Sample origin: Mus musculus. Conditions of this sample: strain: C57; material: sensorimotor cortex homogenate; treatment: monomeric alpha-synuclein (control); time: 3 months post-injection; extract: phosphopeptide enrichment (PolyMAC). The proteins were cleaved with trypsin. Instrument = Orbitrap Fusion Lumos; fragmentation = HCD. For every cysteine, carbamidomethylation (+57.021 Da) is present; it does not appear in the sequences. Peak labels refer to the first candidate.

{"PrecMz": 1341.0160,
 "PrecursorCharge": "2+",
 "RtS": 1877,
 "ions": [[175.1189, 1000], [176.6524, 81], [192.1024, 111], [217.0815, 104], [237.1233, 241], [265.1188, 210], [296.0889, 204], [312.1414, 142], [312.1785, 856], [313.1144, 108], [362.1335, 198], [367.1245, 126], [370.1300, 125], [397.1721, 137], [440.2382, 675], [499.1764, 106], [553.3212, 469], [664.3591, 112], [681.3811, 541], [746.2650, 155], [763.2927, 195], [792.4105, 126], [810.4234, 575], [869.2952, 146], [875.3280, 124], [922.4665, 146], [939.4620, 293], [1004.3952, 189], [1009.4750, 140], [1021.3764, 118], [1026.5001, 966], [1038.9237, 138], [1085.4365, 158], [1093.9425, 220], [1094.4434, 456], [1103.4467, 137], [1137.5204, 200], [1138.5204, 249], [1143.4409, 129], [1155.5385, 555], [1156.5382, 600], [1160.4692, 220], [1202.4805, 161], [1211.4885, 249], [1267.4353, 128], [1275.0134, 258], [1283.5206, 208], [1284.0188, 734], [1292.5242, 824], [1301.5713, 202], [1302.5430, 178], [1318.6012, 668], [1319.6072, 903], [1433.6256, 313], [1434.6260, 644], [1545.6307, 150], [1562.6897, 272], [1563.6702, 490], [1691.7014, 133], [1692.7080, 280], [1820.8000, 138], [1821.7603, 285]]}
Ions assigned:
  175.1189 y(1)
  312.1785 y(2)
  440.2382 y(3)
  553.3212 y(4)
  681.3811 y(5)
  810.4234 y(6)
  939.4620 y(7)
  1026.5001 y(8)
  1155.5385 y(9)
  1318.6012 y(10)
  1433.6256 y(11)
  1562.6897 y(12)
  1691.7014 y(13)
  265.1188 b(2)
  664.3591 y(5)-NH3
  792.4105 y(6)-H2O
  1009.4750 y(8)-NH3
  1137.5204 y(9)-H2O
  1138.5204 y(9)-NH3
  1301.5713 y(10)-NH3
  1545.6307 y(12)-NH3
  362.1335 b(3)-H2O
  763.2927 b(7)-H3PO4
  1021.3764 b(9)-H3PO4
  237.1233 a(2)
  217.0815 internal TD
  1156.5382 y(9) 13C
  1319.6072 y(10) 13C
Candidate: YTDQS(ph)GEEEEDYESEEQLQHR
Chance of being right: 90%
Alternatives: YT(ph)DQSGEEEEDYESEEQLQHR (5%)
Modified residues: phosphorylation on S5
Matched intensity: 58%
Observed mass: 2680.017 Da